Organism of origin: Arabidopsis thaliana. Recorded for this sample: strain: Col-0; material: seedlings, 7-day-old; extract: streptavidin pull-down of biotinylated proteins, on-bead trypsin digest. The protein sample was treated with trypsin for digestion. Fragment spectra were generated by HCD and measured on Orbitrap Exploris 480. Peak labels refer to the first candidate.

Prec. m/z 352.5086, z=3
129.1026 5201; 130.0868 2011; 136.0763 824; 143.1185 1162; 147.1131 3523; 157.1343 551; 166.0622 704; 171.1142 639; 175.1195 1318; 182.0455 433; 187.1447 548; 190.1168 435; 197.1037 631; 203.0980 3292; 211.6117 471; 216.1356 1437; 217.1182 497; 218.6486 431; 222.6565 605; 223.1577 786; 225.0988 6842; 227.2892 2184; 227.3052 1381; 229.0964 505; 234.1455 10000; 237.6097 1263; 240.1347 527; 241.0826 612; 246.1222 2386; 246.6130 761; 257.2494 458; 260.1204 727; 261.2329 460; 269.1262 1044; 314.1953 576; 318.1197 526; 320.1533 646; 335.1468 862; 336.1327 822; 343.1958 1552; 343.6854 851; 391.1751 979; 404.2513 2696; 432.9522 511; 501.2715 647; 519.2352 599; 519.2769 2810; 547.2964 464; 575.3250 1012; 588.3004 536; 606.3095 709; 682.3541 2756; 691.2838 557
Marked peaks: 147.1131: y1; 234.1455: y2; 404.2513: y4; 519.2769: y5; 606.3095: y6; 225.0988: b2; 269.1262: b5^2; 129.1026: y1-18; 130.0868: y1-17; 216.1356: y2-18; 217.1182: y2-17; 501.2715: y5-18; 588.3004: y6-18; 335.1468: b3-18; 336.1327: b3-17; 519.2352: b5-18; 260.1204: b5-18^2; 691.2838: b7-18; 197.1037: a2; 143.1185: internal GI-28; 171.1142: internal GI
Peptide call: SHQPSDGISK
Assignment confidence: high
Other possibilities: none close
Chemical formula: C43H70N14O17; Theoretical neutral mass: 1054.5043 Da; Error: -0.3 ppm; Matched intensity: 59%; Backbone bonds with an ion: 6 of 9; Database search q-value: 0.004; Precursor neutral mass: 1054.504 Da